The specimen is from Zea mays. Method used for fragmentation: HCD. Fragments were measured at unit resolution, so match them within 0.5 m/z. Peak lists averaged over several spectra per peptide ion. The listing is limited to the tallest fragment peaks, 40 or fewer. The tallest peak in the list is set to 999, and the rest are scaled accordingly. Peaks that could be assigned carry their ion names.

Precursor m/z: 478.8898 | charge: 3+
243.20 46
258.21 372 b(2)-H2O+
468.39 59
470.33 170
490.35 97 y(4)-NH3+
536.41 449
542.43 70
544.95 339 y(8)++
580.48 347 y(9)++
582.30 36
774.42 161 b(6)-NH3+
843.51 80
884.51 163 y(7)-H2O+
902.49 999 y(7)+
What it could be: {"FQAWEEHFNAR": 0.90}
PTMs: none
Cleavages seen: 3 of 10
Residues whose order the peaks leave open: F1-Q2, E5-R11